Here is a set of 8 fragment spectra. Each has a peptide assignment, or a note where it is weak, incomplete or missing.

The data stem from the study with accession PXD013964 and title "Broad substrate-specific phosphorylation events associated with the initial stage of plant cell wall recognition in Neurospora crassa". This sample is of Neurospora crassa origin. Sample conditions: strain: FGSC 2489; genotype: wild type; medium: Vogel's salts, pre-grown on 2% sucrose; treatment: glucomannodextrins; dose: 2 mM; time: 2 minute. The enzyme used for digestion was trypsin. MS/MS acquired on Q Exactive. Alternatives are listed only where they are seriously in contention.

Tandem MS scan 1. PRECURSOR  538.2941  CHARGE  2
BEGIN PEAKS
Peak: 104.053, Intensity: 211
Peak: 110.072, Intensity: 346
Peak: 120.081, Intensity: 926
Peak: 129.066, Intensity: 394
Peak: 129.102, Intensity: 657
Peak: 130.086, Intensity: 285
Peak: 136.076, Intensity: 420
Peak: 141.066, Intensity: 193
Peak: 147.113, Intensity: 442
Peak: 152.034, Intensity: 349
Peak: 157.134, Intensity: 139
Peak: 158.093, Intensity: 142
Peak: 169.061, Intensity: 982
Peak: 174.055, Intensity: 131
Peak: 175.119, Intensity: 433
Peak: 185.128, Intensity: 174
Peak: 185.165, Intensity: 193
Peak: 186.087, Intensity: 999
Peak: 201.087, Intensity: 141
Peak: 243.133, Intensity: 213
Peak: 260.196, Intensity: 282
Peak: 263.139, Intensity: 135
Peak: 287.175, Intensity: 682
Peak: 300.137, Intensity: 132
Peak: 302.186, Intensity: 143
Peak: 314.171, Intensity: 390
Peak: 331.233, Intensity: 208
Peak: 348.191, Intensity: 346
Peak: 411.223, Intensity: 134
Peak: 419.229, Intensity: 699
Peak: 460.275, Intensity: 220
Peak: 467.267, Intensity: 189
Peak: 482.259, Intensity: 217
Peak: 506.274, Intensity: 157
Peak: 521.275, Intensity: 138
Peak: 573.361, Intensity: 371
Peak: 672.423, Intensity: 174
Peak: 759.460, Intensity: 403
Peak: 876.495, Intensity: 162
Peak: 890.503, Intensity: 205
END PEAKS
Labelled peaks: no ion series assigned
Candidate: unidentified
Precursor neutral mass: 1074.574 Da

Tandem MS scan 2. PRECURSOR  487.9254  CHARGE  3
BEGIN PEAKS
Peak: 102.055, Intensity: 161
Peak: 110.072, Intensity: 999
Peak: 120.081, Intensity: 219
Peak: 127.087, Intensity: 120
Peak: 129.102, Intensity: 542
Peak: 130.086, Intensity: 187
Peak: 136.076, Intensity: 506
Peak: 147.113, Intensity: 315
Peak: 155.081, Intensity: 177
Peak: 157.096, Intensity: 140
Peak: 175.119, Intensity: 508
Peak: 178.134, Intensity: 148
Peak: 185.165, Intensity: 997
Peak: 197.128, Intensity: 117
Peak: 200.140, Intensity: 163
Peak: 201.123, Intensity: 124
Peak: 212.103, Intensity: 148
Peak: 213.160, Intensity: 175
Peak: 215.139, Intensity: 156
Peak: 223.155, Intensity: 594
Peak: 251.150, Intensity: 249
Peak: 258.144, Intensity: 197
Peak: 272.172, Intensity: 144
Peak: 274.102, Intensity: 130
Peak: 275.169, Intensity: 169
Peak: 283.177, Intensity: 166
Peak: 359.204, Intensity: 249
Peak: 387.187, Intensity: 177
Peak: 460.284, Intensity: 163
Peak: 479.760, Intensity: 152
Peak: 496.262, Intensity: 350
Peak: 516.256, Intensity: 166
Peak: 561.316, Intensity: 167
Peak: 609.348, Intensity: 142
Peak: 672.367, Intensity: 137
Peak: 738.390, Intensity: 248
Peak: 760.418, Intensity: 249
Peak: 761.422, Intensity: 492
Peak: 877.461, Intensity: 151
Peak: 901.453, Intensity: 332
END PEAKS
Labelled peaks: no ion series assigned
Candidate: no confident match
Precursor neutral mass: 1460.754 Da

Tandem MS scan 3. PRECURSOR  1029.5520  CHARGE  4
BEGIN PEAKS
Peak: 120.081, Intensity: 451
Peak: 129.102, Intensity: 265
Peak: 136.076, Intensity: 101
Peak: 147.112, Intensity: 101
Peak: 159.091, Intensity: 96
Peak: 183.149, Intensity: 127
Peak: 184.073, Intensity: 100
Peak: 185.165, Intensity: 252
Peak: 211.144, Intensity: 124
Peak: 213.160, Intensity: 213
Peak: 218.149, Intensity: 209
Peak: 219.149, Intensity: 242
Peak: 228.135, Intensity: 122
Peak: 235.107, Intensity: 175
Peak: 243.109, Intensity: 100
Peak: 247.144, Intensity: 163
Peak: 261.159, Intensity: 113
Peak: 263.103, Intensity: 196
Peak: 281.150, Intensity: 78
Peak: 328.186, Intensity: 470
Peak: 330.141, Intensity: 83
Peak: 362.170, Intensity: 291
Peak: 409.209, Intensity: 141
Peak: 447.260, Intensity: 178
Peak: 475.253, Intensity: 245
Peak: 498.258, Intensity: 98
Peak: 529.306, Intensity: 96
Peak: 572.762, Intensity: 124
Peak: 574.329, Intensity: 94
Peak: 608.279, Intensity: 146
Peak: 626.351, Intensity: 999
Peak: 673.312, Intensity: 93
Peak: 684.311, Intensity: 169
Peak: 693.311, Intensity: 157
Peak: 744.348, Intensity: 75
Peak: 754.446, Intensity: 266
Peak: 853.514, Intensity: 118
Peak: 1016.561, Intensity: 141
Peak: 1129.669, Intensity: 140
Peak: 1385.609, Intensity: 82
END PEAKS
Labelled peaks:
- y1, 147.112
- y2, 218.149
- y5, 529.306
- y6, 626.351
- y7, 754.446
- y8, 853.514
- y9, 1016.561
- y10, 1129.669
- b2, 213.160
- b3, 328.186
- b4, 475.253
- b5, 574.329
- y1-H2O, 129.102
- a2, 185.165
- a4, 447.260
- PL-CO internal, 183.149
- PL internal, 211.144
- FV-CO internal, 219.149
- VQ internal, 228.135
- DF-CO internal, 235.107
- QN internal, 243.109
- FV internal, 247.144
- LF internal, 261.159
- DF internal, 263.103
- QNS internal, 330.141
- VDF internal, 362.170
- PPVD internal, 409.209
- imm(F), 120.081
- imm(Y), 136.076
Candidate: LVDFVQNSPLFGLNVADADKIAIDADEILYVKPPVDAK selected as M+2 (about even, 60%); LVDFVQN[+0.9840]SPLFGLNVADADKIAIDADEILYVKPPVDAK selected as M+1 (less likely, 15%); LVDFVQNSPLFGLN[+0.9840]VADADKIAIDADEILYVKPPVDAK selected as M+1 (less likely, 5%); anything else (less likely, 20%)
The extra dalton could be deamidation or an isotope peak.
Protein match: Multisynthetase complex auxiliary component p43 (NCU06307, Q7SAC3)
Precursor neutral mass: 4114.179 Da (M+2 peak)

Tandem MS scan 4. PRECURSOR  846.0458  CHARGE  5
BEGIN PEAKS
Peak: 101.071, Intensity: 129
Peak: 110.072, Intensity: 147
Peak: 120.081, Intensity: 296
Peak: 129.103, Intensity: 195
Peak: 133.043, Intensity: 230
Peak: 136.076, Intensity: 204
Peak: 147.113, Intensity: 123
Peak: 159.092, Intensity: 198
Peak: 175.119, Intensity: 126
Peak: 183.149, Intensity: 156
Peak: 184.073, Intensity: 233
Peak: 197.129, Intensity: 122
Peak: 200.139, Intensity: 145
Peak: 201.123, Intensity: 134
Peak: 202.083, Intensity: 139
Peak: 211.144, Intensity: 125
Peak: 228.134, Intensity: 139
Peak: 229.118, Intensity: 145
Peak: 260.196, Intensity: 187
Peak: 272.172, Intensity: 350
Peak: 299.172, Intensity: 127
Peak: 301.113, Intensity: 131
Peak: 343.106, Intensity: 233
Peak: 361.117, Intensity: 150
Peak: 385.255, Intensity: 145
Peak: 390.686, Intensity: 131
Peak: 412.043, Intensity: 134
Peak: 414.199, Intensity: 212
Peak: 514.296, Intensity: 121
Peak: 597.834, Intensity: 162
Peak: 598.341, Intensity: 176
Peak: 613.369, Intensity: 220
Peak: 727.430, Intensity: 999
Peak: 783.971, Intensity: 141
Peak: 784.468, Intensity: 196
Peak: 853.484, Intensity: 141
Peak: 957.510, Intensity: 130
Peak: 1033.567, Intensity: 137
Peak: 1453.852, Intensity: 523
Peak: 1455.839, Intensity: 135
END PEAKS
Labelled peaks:
- y1, 147.113
- y2, 260.196
- y13, 1453.852
- y13(2+), 727.430
- y14(2+), 783.971
- b3, 361.117
- y1-H2O, 129.103
- b3-H2O, 343.106
- ANI internal, 299.172
- DAN internal, 301.113
- IDAN internal, 414.199
- imm(Q), 101.071
- imm(H), 110.072
- imm(C(cam)), 133.043
- imm(W), 159.092
- y14(2+) M+1, 784.468
Candidate: EAC[+57.0215]WTISNITAGNSAQIQSVIDANIIPPLIHLLSHADLK selected as M+2 (less likely, 15%); EAC[+57.0215]WTISNITAGNSAQIQSVIDAN[+0.9840]IIPPLIHLLSHADLK selected as M+1 (less likely, 15%); EAC[+57.0215]WTISN[+0.9840]ITAGNSAQIQSVIDANIIPPLIHLLSHADLK selected as M+1 (less likely, 15%); EAC[+57.0215]WTISNITAGN[+0.9840]SAQIQSVIDANIIPPLIHLLSHADLK selected as M+1 (less likely, 10%); anything else (about even, 45%)
The extra dalton could be deamidation or an isotope peak.
Precursor neutral mass: 4225.193 Da (M+2 peak)

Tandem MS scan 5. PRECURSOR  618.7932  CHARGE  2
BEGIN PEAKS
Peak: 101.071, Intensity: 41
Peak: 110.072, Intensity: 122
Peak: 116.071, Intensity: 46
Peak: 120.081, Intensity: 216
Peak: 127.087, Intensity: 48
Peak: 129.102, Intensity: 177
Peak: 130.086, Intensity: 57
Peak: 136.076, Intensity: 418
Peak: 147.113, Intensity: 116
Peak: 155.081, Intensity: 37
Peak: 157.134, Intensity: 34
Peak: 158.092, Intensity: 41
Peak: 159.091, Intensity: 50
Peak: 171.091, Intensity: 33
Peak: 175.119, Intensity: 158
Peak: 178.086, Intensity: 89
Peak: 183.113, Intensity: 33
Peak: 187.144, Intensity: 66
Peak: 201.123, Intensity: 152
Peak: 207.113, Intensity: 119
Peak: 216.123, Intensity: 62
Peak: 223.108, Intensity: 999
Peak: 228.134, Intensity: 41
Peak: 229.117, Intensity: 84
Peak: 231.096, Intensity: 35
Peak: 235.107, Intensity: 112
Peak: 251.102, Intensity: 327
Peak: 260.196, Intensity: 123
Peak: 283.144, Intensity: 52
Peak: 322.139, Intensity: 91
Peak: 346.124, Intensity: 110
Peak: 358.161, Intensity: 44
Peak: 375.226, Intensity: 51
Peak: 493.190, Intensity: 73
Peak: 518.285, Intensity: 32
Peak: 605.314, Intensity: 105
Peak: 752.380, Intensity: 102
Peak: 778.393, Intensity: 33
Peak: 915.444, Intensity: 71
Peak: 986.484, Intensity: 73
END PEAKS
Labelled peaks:
- y1, 147.113
- y2, 260.196
- y3, 375.226
- y4, 518.285
- y5, 605.314
- y6, 752.380
- y7, 915.444
- y8, 986.484
- b2, 251.102
- b3, 322.139
- y1-H2O, 129.102
- y1-NH3, 130.086
- a2, 223.108
- DL-CO internal, 201.123
- YA-CO internal, 207.113
- DL internal, 229.117
- SE[+14.0157] internal, 231.096
- YA internal, 235.107
- SE[+14.0157]D internal, 346.124
- FSE[+14.0157]D internal, 493.190
- imm(F), 120.081
- imm(Y), 136.076
Candidate: SYAYFSE[+14.0157]DLK (highly likely, 85%); anything else (less likely, 15%)
Calculated mass: 1235.5710 Da
Explained intensity: 78%
Bonds covered: 8 of 9
Protein match: 4-amino-5-hydroxymethyl-2-methylpyrimidine phosphate synthase (nmt-1, A7UXC1)
Precursor neutral mass: 1235.572 Da

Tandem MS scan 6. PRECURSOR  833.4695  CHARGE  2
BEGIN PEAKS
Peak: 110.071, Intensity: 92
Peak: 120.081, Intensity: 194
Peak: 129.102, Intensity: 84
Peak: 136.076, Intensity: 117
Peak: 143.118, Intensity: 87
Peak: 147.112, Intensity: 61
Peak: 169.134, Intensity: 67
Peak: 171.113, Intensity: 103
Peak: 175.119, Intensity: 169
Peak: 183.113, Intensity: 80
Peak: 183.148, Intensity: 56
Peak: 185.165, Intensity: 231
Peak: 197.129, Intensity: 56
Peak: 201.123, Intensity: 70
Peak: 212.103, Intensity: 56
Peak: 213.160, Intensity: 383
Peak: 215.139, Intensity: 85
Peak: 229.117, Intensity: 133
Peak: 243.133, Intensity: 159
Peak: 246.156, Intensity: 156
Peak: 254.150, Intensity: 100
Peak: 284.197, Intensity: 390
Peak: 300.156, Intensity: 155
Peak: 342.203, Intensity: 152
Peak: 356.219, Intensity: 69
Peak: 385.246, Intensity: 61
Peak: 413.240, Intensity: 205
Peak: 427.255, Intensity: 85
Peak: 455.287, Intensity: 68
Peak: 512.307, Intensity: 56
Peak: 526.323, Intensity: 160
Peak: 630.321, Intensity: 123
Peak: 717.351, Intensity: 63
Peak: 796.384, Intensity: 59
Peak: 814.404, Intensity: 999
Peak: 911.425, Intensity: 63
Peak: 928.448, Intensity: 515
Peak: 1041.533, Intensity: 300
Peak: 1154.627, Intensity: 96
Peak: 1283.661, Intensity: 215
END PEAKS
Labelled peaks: no ion series assigned
Candidate: no peptide assigned
Precursor neutral mass: 1664.924 Da

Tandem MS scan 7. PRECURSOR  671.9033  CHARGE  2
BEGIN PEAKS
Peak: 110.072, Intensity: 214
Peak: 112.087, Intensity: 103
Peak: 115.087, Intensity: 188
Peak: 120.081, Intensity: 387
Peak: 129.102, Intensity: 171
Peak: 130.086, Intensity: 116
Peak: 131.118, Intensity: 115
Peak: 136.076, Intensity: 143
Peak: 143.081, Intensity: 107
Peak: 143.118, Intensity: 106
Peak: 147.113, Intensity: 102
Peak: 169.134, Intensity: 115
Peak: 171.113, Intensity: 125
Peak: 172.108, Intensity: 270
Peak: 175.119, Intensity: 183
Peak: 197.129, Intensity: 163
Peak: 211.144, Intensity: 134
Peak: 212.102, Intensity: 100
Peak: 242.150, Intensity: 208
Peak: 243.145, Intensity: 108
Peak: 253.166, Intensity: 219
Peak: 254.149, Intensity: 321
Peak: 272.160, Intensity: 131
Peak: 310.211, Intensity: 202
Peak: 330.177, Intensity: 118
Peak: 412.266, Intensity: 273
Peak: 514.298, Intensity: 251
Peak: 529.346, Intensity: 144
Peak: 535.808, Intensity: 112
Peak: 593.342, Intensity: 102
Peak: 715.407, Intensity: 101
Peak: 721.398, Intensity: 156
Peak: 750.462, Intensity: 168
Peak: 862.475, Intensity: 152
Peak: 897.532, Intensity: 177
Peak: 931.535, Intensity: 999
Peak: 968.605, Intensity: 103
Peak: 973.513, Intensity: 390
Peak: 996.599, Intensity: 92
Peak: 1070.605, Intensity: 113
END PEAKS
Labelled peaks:
- y5, 593.342
- y6, 721.398
- y8, 931.535
- b2, 143.081
- b4, 412.266
- b7, 750.462
- b8, 897.532
- b9, 996.599
- y1-NH3, 172.108
- y2-NH3, 243.145
- y3-NH3, 330.177
- y9-NH3, 1070.605
- y9-NH3(2+), 535.808
- a2, 115.087
- a9, 968.605
- PL internal, 211.144
- LQ internal, 242.150
- imm(R-NH3), 112.087
- imm(F), 120.081
Candidate: AALRPLQFVSAR[+14.0157] (more likely than not, 75%); anything else (less likely, 25%)
Precursor neutral mass: 1341.792 Da

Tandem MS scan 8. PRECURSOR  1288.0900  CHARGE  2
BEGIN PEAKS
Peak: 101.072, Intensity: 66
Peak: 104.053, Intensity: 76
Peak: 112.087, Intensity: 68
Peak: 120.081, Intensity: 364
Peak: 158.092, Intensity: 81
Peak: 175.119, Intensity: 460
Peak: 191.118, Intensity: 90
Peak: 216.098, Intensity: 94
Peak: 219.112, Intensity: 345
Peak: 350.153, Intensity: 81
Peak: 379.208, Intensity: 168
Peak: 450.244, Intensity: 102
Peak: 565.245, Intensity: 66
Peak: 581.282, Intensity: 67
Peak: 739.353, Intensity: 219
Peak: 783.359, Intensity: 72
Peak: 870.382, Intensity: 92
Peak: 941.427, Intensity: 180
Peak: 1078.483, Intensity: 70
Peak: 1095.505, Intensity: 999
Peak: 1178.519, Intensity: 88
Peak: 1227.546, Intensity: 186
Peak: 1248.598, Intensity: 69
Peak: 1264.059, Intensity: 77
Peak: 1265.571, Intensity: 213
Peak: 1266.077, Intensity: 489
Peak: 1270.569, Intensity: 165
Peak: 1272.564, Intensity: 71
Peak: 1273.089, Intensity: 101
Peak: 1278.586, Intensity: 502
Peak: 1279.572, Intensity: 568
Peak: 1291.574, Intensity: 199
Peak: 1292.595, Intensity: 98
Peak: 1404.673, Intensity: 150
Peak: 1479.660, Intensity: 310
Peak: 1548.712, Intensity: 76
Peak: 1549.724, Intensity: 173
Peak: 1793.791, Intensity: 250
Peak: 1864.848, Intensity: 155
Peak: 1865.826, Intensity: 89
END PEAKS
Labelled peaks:
- y1, 175.119
- y3, 379.208
- y4, 450.244
- y5, 581.282
- y7, 739.353
- y8, 870.382
- y9, 941.427
- y11, 1095.505
- y24(2+), 1178.519
- b2, 219.112
- b3, 350.153
- b5, 565.245
- b15, 1479.660
- y1-NH3, 158.092
- y11-NH3, 1078.483
- y14-NH3, 1404.673
- y16-NH3, 1548.712
- y19-NH3, 1793.791
- y20-NH3, 1864.848
- a2, 191.118
- precursor-H2O(2+), 1278.586
- SQ internal, 216.098
- imm(Q), 101.072
- imm(M), 104.053
- imm(R-NH3), 112.087
- imm(F), 120.081
- y16-NH3 M+1, 1549.724
Candidate: FAMSQQAGGMGSLGRPGAMGTMAFGR selected as M+1 (less likely, 35%); anything else (more likely than not, 65%)
Precursor neutral mass: 2574.165 Da (M+1 peak)